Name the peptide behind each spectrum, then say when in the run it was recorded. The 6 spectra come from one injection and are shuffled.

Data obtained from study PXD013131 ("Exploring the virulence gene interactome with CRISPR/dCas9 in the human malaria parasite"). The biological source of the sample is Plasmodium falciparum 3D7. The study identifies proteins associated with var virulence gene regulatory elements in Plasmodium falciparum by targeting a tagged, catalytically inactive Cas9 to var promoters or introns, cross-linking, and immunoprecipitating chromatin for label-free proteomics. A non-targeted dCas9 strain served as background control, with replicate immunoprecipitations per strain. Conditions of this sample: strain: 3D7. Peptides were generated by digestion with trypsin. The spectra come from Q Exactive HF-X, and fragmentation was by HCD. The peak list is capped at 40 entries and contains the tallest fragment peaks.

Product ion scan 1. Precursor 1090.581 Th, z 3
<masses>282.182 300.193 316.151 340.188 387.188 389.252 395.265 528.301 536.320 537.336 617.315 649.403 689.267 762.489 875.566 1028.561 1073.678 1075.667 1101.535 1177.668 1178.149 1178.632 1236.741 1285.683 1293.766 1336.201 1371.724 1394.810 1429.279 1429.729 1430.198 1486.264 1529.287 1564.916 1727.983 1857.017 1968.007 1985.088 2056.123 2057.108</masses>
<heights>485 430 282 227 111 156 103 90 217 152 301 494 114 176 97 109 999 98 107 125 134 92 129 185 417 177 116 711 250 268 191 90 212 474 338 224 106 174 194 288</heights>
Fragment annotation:
mz,ion
282.182,b3-H2O
300.193,b3
316.151,int SID
387.188,int SIDA
389.252,y3
395.265,b4-H2O
528.301,b5
536.320,y4
537.336,y9^2
649.403,y5
762.489,y6
875.566,y7
1028.561,y18^2
1073.678,y9
1101.535,b11
1236.741,y10
1285.683,b13
1293.766,y11
1336.201,y24^2
1371.724,y25^2
1394.810,y12
1529.287,y28^2
1564.916,y14
1727.983,y15
1857.017,y16
1985.088,y17
2056.123,y18
Call: LVSIDATSENALAQEYGITGYPTLILFNKK 0.99
tR = 93.2 min

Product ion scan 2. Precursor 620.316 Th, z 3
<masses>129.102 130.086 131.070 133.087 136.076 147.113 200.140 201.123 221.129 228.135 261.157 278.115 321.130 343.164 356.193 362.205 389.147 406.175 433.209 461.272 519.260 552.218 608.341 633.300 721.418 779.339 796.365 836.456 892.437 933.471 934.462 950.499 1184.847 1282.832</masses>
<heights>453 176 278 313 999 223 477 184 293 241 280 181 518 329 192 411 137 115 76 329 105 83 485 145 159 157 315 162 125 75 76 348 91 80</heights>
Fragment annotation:
mz,ion
129.102,y1-H2O
130.086,y1-NH3
136.076,immonium Y
147.113,y1
200.140,a2
201.123,int VT
228.135,b2
261.157,y2
278.115,int YN
343.164,int IND
356.193,b3
362.205,y3
406.175,int QYN
461.272,y4
519.260,b4
608.341,y5
633.300,b5
721.418,y6
779.339,b6-NH3
796.365,b6
836.456,y7
933.471,y8-NH3
950.499,y8
Call: NIQYNYINDLFVTNK 0.99
tR = 79.1 min

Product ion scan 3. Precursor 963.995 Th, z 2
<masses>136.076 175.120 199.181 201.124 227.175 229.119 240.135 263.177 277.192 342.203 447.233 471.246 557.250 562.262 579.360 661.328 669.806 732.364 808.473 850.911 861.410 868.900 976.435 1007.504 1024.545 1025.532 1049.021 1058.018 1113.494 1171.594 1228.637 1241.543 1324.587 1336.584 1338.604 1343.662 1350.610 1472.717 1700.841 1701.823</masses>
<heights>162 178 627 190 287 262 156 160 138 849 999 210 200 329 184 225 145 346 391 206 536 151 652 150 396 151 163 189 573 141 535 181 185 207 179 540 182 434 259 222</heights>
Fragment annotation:
mz,ion
136.076,immonium Y
199.181,a2
201.124,int ID-CO
227.175,b2
229.119,int ID
342.203,b3
471.246,int IDLE
579.360,y4
808.473,y6
850.911,y14^2
1007.504,y8-NH3
1024.545,y8
1171.594,y9
1228.637,y10
1343.662,y11
1472.717,y12
1700.841,y14
Call: LIDLEDGFTDTQYIRK 0.99
tR = 67.5 min

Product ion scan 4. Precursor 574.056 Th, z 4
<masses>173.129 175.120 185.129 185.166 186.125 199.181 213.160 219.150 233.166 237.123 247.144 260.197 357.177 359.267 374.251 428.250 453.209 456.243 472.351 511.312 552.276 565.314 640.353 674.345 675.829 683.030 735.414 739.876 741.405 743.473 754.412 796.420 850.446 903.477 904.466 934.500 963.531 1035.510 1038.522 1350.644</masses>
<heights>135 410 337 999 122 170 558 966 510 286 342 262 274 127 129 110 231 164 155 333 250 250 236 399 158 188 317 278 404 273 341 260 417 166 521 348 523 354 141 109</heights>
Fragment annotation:
mz,ion
175.120,y1
219.150,a2
247.144,b2
357.177,int LEN
374.251,y3
511.312,y4
640.353,y5
675.829,y11^2
683.030,y17^3
739.876,y12^2
741.405,y6
796.420,y13^2
904.466,y7
1035.510,y8
1350.644,y11
Call: VFLENVIKDSIMYTEHAKR 0.99
tR = 67.4 min

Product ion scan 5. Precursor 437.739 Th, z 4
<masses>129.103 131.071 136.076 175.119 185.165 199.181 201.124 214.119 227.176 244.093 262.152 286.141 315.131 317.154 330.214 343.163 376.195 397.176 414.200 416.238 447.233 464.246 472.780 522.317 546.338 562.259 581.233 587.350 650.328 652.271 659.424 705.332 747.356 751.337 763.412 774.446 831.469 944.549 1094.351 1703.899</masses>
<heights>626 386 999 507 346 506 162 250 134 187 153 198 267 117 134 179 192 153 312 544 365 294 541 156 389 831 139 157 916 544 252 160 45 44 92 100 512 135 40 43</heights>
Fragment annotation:
mz,ion
136.076,immonium Y
175.119,y1
214.119,b2
244.093,int NE
286.141,int LGD
315.131,int NEA
330.214,y5^2
343.163,b3
397.176,b4-NH3
414.200,b4
416.238,y7^2
472.780,y8^2
522.317,y9^2
546.338,y4
659.424,y5
705.332,b6
774.446,y6
831.469,y7
944.549,y8
Call: VNEAYQVLGDIDKKR 0.99
tR = 45.6 min

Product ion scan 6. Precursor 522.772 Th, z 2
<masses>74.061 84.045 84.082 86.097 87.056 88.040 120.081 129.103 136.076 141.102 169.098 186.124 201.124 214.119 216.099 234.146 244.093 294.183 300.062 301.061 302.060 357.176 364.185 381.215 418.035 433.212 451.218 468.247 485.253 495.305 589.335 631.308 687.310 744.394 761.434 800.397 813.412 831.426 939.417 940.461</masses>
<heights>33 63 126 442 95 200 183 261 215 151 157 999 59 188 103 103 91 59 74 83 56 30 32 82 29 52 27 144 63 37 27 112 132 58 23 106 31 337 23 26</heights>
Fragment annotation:
mz,ion
84.082,immonium K-NH3
86.097,immonium L/I
87.056,a1
120.081,immonium F
129.103,y1-H2O
136.076,immonium Y
186.124,a2
201.124,int SL
214.119,b2
234.146,y2
364.185,y3-NH3
381.215,y3
451.218,y4-NH3
468.247,y4
631.308,y5
744.394,y6
813.412,y7-H2O
831.426,y7
Call: NVSLYSFSK 0.99
tR = 50.3 min